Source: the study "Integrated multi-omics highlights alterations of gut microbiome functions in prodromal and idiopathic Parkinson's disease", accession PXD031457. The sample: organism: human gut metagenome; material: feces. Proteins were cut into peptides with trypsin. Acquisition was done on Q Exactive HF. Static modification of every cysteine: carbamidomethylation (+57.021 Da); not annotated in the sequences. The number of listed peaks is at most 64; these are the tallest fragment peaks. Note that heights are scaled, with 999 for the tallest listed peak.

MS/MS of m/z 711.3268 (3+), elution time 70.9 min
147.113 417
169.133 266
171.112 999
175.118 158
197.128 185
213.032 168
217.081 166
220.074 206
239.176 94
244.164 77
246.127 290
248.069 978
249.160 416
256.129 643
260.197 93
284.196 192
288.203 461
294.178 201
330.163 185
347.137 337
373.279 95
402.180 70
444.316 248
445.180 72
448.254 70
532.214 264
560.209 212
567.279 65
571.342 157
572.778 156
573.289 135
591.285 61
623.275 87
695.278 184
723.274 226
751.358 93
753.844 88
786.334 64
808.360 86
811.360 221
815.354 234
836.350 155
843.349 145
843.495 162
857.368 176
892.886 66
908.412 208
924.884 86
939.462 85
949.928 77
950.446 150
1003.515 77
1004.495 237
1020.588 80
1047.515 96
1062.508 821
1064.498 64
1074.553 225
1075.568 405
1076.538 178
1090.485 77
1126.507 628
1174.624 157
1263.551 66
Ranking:
- AVLYDGSYHPVDSSEM(+15.99)AFK (confidence 90%)
PTMs: oxidation on M16
Theoretical neutral mass: 2130.9568 Da
Backbone bonds with an ion: 8 of 18
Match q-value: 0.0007
Stretches of unproven order: A1-V2, D5-Y8, P10-D12, S13-A17
Marked peaks:
147.113 417 y1
169.133 266 ?
171.112 999 b2
175.118 158 ?
197.128 185 ?
213.032 168 ?
217.081 166 ?
220.074 206 ?
239.176 94 ?
244.164 77 ?
246.127 290 ?
248.069 978 ?
249.160 416 ?
256.129 643 ?
260.197 93 ?
284.196 192 b3
288.203 461 ?
294.178 201 y2
330.163 185 ?
347.137 337 ?
373.279 95 ?
402.180 70 ?
444.316 248 ?
445.180 72 internal-GSYH
448.254 70 y4-CH4SO
532.214 264 ?
560.209 212 ?
567.279 65 ?
571.342 157 ?
572.778 156 ?
573.289 135 ?
591.285 61 ?
623.275 87 y5-H2O
695.278 184 ?
723.274 226 ?
751.358 93 y7-CH4SO
753.844 88 ?
786.334 64 ?
808.360 86 ?
811.360 221 ?
815.354 234 y7
836.350 155 ?
843.349 145 y15++
843.495 162 ?
857.368 176 ?
892.886 66 y16-CH4SO++
908.412 208 ?
924.884 86 y16++
939.462 85 ?
949.928 77 ?
950.446 150 ?
1003.515 77 ?
1004.495 237 ?
1020.588 80 ?
1047.515 96 ?
1062.508 821 y10-CH4SO
1064.498 64 ?
1074.553 225 ?
1075.568 405 ?
1076.538 178 ?
1090.485 77 ?
1126.507 628 y10
1174.624 157 ?
1263.551 66 y11